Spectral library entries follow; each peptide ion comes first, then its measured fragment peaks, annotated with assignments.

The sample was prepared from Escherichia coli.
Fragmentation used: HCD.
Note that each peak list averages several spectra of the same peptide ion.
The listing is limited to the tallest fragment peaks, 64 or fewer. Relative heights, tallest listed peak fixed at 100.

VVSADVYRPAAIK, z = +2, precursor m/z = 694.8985
(101.07 8%)
(102.05 11%)
(110.07 17%)
(120.08 21%)
(129.10 100%) y1-H2O
(130.09 21%) y1-NH3
(136.08 29%) Y immonium
(141.07 5%)
(147.11 41%) y1
(148.06 22%)
(157.10 6%)
(159.08 5%)
(169.13 5%)
(171.15 75%) a2
(175.12 22%)
(183.15 13%)
(185.16 15%)
(186.09 17%)
(187.07 7%)
(197.13 7%)
(199.14 33%) b2
(201.12 8%)
(211.14 5%)
(213.16 10%)
(214.12 8%)
(215.14 8%)
(219.10 13%)
(235.11 22%)
(240.13 13%) internal PAA
(243.11 7%)
(246.18 12%)
(257.16 6%)
(260.20 6%) y2
(263.10 54%)
(268.16 7%) b3-H2O
(285.15 12%)
(286.18 9%) b3
(301.12 5%)
(315.13 7%)
(326.17 5%)
(332.16 5%)
(333.14 18%)
(342.20 6%)
(362.17 11%)
(369.17 6%)
(389.18 5%)
(432.21 15%)
(451.27 12%)
(476.21 6%)
(519.26 5%)
(595.83 20%) y11 2+
(645.36 11%) y12 2+
(645.86 14%) y12 2+ isotope
(666.43 8%)
(686.39 5%) p-NH3 2+
(818.50 8%) y7
(821.42 5%)
(917.56 9%) y8
(931.47 6%)
(1032.58 11%) y9
(1129.59 5%) b11
(1162.62 16%)
(1190.65 38%) y11
(1242.69 6%) b12
Est. probability: 99%

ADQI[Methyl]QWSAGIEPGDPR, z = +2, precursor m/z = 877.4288
(101.07 15%) Q immonium
(110.07 9%)
(112.09 2%) R-NH3 immonium
(120.08 10%)
(129.10 7%)
(130.09 5%)
(136.08 10%)
(141.10 3%)
(143.12 5%) internal GI-CO
(147.11 6%)
(155.08 3%) internal PG
(157.13 3%)
(158.09 3%) y1-NH3
(159.08 3%) a2
(159.09 3%) W immonium
(169.13 21%)
(171.11 5%) internal GI
(173.13 2%)
(175.12 18%) y1
(183.15 3%)
(185.13 2%)
(187.07 8%) b2
(187.14 10%)
(197.13 10%)
(199.18 2%)
(201.12 7%)
(204.10 3%)
(211.14 2%)
(213.09 3%) internal DP
(215.14 6%)
(226.12 2%)
(228.17 2%)
(229.12 4%)
(230.08 3%)
(233.13 25%)
(240.13 3%)
(244.09 5%) internal DQ
(255.15 5%) y2-NH3
(258.14 3%)
(261.13 12%)
(263.14 9%)
(268.17 12%)
(272.17 100%) y2
(287.14 2%) a3
(312.16 4%)
(315.13 22%) b3
(332.16 14%)
(387.20 6%) y3
(442.23 4%) b4
(541.27 9%) y5
(599.77 8%)
(613.76 9%)
(631.77 3%)
(645.76 2%)
(670.31 3%) y6
(691.82 4%)
(699.82 3%)
(771.35 2%)
(822.87 3%)
(840.43 4%) y8
(844.88 6%)
(998.49 4%) y10
(1184.57 4%) y11
(1312.63 3%) y12
Est. probability: 99%